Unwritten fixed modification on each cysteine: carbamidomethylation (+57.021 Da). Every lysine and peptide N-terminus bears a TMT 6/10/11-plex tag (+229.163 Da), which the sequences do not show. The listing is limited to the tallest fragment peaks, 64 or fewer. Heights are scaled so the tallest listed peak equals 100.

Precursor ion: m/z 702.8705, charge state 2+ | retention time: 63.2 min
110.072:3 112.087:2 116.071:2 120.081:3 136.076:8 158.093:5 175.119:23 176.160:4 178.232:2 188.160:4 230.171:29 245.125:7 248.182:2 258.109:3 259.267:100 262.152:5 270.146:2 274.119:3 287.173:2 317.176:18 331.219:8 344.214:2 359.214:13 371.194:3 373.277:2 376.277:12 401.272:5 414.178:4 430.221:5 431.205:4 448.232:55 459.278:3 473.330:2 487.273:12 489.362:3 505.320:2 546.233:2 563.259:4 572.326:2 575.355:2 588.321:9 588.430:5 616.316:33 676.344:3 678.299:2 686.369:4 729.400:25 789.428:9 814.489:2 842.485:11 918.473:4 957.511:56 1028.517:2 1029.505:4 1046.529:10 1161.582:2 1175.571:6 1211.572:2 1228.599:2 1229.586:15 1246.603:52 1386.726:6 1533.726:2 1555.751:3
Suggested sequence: EQELLDWSR
Confidence: 0.99
Calculated monoisotopic mass: 1403.7248 Da | Cleavages seen: 8 of 8 | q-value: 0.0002 | Taxon: Bacillus subtilis | Precursor neutral mass: 1403.726 Da
Peak annotations: b(6) 957.511; y(3) 448.232; b(3) 616.316; tag ion 230.171; b(4) 729.400; y(1) 175.119; b(1) 359.214; b(2) 487.273; b(5) 842.485; y(8) 1046.529; a(3) 588.321; y(6) 789.428; a(1) 331.219; y(2)-17 245.125; y(1)-17 158.093; y(2) 262.152; y(3)-18 430.221; y(7) 918.473; y(4) 563.259; y(8)-17 1029.505; y(3)-17 431.205; y(5) 676.344; int(WS) 274.119; int(QE) 258.109; a(2) 459.278; int(QEL) 371.194; immonium R-17 112.087; y(4)-17 546.233; y(8)-18 1028.517; a(5) 814.489

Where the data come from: The sample material stems from Bacillus subtilis PY79. Recorded for this sample: strain: PY79; material: mature spores; extract: high pH reversed-phase peptide fraction; fraction: 2. Proteolytic enzyme: trypsin. Mass spectrometer: Orbitrap Fusion.